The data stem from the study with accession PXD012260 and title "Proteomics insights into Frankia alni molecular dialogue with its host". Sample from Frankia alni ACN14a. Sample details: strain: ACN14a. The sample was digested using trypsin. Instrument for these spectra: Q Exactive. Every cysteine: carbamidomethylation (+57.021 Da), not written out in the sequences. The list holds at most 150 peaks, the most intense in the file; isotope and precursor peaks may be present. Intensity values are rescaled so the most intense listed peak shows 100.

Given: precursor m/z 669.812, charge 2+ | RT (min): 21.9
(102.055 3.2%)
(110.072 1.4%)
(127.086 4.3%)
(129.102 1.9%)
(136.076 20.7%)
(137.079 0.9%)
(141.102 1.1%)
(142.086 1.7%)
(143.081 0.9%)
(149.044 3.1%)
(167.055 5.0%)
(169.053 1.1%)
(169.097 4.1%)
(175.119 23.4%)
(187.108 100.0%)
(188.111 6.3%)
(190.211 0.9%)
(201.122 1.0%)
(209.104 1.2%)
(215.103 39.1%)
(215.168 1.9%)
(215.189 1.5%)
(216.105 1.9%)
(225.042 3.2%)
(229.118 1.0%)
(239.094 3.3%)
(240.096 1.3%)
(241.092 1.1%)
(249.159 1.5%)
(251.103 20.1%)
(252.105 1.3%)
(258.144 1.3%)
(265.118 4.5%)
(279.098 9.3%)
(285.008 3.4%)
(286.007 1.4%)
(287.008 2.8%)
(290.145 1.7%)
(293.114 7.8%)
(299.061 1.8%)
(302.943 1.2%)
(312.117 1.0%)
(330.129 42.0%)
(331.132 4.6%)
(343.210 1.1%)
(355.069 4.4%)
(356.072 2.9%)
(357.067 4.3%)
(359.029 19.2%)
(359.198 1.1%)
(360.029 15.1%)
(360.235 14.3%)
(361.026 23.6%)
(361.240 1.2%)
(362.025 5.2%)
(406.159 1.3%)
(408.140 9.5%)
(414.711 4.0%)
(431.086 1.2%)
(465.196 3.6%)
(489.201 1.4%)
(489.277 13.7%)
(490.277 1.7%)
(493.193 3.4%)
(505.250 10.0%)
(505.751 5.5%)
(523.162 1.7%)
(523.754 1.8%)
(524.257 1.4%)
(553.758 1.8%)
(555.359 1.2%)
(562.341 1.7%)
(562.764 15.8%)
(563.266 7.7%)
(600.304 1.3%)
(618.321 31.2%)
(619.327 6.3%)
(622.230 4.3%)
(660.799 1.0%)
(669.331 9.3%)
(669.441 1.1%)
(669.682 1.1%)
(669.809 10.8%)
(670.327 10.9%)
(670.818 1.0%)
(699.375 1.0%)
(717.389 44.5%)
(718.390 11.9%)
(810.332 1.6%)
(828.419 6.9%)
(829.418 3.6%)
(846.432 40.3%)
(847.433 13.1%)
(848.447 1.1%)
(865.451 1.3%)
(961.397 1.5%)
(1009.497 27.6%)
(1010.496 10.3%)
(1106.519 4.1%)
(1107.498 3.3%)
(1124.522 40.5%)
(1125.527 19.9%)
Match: DVDYEVEEGKR
Reliability: 99%
Calculated monoisotopic mass: 1337.6099 Da | Explained intensity: 80% | Cleavages seen: 8 of 10 | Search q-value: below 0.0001 | From protein: Protein translocase subunit SecA (secA, Q0RR55) | Location: 247-257 | Species: Frankia alni | Precursor neutral mass: 1337.609 Da | Order not fixed by the main ion series: D1-V2, G9-K10
Identified fragments: immonium E (102.055), immonium Y (136.076), immonium Y iso1 (137.079), y1 (175.119), a2 (187.108), a2 iso1 (188.111), int(EV-CO) (201.122), b2 (215.103), b2 iso1 (216.105), int(EV) (229.118), int(DY-CO) (251.103), int(DY-CO) iso1 (252.105), int(YE-CO) (265.118), int(DY) (279.098), int(YE) (293.114), b3-H2O (312.117), b3 (330.129), b3 iso1 (331.132), y3-NH3 (343.210), y6++ (359.198), y3 (360.235), y3 iso1 (361.240), int(DYE) (408.140), y7-H2O++ (414.711), a4 (465.196), y4 (489.277), y4 iso1 (490.277), b4 (493.193), y8++ (505.250), y8++ iso1 (505.751), y9-H2O++ (553.758), y9++ (562.764), y9++ iso1 (563.266), y5-H2O (600.304), y5 (618.321), y5 iso1 (619.327), b5 (622.230), precursor++ (669.809), y6-H2O (699.375), y6 (717.389), y6 iso1 (718.390), y7-H2O (828.419), y7-H2O iso1 (829.418), y7 (846.432), y7 iso1 (847.433), y8 (1009.497), y8 iso1 (1010.496), y9-H2O (1106.519), y9-NH3 (1107.498), y9 (1124.522), y9 iso1 (1125.527)